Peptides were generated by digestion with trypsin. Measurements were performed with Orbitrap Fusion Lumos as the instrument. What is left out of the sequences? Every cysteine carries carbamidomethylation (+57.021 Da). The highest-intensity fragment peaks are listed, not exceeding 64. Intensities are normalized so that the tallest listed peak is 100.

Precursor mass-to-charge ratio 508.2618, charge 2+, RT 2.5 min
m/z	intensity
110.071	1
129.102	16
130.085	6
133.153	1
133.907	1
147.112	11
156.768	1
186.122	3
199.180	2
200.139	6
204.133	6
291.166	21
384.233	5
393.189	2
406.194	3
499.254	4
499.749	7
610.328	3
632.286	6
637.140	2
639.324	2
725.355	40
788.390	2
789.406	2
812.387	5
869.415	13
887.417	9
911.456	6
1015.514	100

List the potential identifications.
NLRPEDSGK (confidence 99%)

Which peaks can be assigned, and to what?
129.102 [y1-H2O], 130.085 [y1-NH3], 147.112 [y1], 186.122 [y2-H2O], 200.139 [a2], 204.133 [y2], 291.166 [y3], 384.233 [b3], 406.194 [y4], 499.254 [precursor-H2O²⁺], 499.749 [precursor-NH3²⁺], 610.328 [b5], 632.286 [y6], 725.355 [b6], 788.390 [y7], 812.387 [b7], 869.415 [b8], 1015.514 [precursor]

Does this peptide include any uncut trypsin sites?
No missed sites.

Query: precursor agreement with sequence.
Expected m/z 508.2620; deviation -0.4 ppm.